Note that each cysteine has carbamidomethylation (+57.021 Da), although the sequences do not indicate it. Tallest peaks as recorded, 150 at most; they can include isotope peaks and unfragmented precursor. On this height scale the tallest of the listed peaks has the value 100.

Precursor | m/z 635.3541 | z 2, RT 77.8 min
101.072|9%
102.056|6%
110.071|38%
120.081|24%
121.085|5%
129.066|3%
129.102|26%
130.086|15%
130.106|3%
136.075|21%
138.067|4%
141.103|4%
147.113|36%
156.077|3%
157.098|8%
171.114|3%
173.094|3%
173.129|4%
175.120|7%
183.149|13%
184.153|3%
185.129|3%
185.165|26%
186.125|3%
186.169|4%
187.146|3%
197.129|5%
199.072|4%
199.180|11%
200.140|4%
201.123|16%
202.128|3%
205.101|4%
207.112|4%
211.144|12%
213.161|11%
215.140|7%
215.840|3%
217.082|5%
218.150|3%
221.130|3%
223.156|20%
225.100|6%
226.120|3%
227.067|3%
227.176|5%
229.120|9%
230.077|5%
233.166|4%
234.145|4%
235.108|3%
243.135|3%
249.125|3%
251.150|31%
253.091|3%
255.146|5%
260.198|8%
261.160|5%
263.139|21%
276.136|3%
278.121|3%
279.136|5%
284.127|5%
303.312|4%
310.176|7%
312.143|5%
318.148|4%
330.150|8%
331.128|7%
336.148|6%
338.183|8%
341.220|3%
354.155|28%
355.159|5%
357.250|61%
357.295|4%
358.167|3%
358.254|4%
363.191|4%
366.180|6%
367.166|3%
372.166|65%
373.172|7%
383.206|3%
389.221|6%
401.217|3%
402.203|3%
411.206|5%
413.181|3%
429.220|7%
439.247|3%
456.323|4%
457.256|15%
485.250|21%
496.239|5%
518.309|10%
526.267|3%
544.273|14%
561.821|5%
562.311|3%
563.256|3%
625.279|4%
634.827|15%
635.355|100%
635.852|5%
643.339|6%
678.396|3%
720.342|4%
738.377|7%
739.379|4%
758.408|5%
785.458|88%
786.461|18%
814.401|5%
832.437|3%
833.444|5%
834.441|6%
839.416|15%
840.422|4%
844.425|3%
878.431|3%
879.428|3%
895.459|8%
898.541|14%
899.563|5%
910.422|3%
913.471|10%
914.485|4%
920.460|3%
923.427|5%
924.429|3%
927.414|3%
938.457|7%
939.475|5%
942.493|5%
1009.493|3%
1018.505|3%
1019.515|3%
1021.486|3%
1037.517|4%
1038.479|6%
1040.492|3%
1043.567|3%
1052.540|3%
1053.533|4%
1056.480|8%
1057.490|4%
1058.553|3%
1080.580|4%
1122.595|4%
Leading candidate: FSHLPMTVPIK [99%]
Mods: none
Formula: C60H96N14O14S
Cleavages seen: 8 of 10
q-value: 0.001
Observed mass: 1268.694 Da
Peptide ends: one end was not made by the enzyme
Peaks accounted for: 635.355 -> precursor(2+), 785.458 -> y7, 372.166 -> b3, 357.250 -> y3, 110.071 -> immonium H, 147.113 -> y1, 251.150 -> int HL, 354.155 -> b3-H2O, 129.102 -> y1-H2O, 120.081 -> immonium F, 485.250 -> b4, 223.156 -> int HL-CO, 786.461 -> y7+i, 201.123 -> int TV, 130.086 -> y1-NH3, 457.256 -> a4, 898.541 -> y8, 183.149 -> int LP-CO, 211.144 -> int LP, 518.309 -> y9(2+), 913.471 -> b8, 895.459 -> b8-H2O, 330.150 -> int PMT, 260.198 -> y2, 338.183 -> int SHL, 373.172 -> b3+i, 225.100 -> int SH, 197.129 -> int VP, 561.821 -> y10(2+), 814.401 -> b7, 635.852 -> precursor(2+)+i, 121.085 -> immonium F+i, 355.159 -> b3-H2O+i, 173.129 -> int TV-CO, 456.323 -> y4, 358.254 -> y3+i, 207.112 -> a2, 235.108 -> b2, 184.153 -> int LP-CO+i, 202.128 -> int TV+i, 130.106 -> y1-H2O+i, 526.267 -> int PMTVP

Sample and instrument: The enzyme used for digestion was trypsin. Fragmentation method: HCD.